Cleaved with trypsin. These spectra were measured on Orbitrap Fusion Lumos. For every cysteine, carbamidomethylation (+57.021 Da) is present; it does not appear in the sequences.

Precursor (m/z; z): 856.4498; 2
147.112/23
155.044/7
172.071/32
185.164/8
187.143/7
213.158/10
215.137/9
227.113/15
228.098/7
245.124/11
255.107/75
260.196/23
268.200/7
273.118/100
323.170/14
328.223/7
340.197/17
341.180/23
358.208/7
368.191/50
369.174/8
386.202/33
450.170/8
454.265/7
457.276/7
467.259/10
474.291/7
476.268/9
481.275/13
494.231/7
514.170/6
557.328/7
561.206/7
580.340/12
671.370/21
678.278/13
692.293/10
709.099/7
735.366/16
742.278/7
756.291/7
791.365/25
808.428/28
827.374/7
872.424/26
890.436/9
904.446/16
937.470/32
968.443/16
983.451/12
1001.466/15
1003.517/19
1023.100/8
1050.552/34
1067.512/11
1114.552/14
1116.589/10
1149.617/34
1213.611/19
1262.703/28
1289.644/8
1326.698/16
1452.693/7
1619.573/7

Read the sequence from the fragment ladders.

A neutral mass of 1710.885 Da follows from the precursor at m/z 856.4498 with charge 2+.

The y series is read from the C-terminus and starts from water plus a proton (19.018):
y1 147.112: +128.094 = K
y2 260.196: +113.084 = L/I
y4 474.291: +214.095 = a mass that would fit D + V
y6 735.366: +261.075 = a mass that would fit C(+57.02) + T, or M(+15.99) + N
y7 872.424: +137.058 = H
y8 1001.466: +129.042 = E
y9 1114.552: +113.086 = L/I
y10 1213.611: +99.059 = V
y11 1326.698: +113.087 = L/I
Remainder from the last y ion to MH+: 385.19 = a stretch of undetermined residues

b ladder, read from the N-terminal end, beginning with a proton (1.007):
b2 172.071: +171.064 = a mass that would fit G + N
b3 273.118: +101.047 = T
b4 386.202: +113.084 = L/I

These steps get as far as <gap 171.064>TLLVLEH<gap 261.075><gap 214.095>LK, leaving the gaps open. I and L are not distinguished.

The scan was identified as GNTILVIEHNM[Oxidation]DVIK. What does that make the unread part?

The gap of 171.064 is GN, calculated 171.064.
The gap of 261.075 is NM[Oxidation], calculated 261.078.
The gap of 214.095 is DV, calculated 214.095.
Its calculated mass is 1710.897 Da, and the precursor gives 1710.885.

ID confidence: 0.99
Fragment ions:
  147.11 y1+
  155.04 b2-NH3+
  172.07 b2+
  185.16 int(LV-CO)
  187.14 int(TI-CO)
  213.16 int(LV)
  215.14 int(TI)
  245.12 a3+
  255.11 b3-H2O+
  260.20 y2+
  273.12 b3+
  328.22 int(TIL)
  358.21 a4+
  368.19 b4-H2O+
  369.17 b4-NH3+
  386.20 b4+
  474.29 y4+
  481.28 b5-H2O+
  494.23 int(IEHN)
  514.17 int(HNM[Oxidation]D)
  557.33 y5-CH4SO+
  580.34 b6-H2O+
  671.37 y6-CH4SO+
  735.37 y6+
  808.43 y7-CH4SO+
  872.42 y7+
  937.47 y8-CH4SO+
  983.45 y8-H2O+
  1001.47 y8+
  1050.55 y9-CH4SO+
  1114.55 y9+
  1149.62 y10-CH4SO+
  1213.61 y10+
  1262.70 y11-CH4SO+
  1289.64 b12-CH4SO+
  1326.70 y11+
  1452.69 b13+